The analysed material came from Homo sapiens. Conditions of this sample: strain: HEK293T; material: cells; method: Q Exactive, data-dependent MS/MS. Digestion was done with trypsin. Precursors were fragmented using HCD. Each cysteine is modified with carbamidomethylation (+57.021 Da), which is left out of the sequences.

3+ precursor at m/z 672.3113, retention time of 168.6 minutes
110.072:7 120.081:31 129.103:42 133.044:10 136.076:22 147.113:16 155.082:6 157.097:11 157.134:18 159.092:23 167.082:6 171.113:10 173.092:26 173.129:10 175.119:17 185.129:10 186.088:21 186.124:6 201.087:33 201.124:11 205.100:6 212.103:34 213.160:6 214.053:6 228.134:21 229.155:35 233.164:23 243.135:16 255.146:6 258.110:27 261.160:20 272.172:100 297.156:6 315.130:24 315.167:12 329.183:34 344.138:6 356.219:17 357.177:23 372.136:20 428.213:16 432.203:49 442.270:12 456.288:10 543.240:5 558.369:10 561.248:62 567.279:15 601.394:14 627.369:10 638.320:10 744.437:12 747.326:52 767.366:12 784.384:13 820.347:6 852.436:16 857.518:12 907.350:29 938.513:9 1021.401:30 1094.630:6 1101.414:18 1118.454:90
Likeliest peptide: AEGVINAEIPNCWECPR (prob. 99%)
Formula: C85H131N25O28S2
Precursor error: +4.2 ppm
Intensity explained: 68%
Cleavages seen: 12 of 16
Source protein: F-box/LRR-repeat protein 19 (FBXL19, Q6PCT2)
Residues whose order the peaks leave open: A1-E2, I5-E8
Peak annotations: 129.103: int. GV-28, 133.044: C(cam) immonium, 157.097: int. GV, 159.092: W immonium, 173.092: a2, 175.119: y1, 186.088: int. NA, 201.087: b2, 212.103: int. PN, 213.160: int. VI, 228.134: int. IN, 243.135: int. EI, 255.146: y2-17, 258.110: b3, 272.172: y2, 315.130: int. NAE, 329.183: a4, 357.177: b4, 372.136: int. PNC, 428.213: int. INAE, 432.203: y3, 543.240: y4-18, 561.248: y4, 567.279: b6-17, 638.320: b7-17, 747.326: y5, 767.366: b8-17, 784.384: b8, 907.350: y6, 1021.401: y7, 1118.454: y8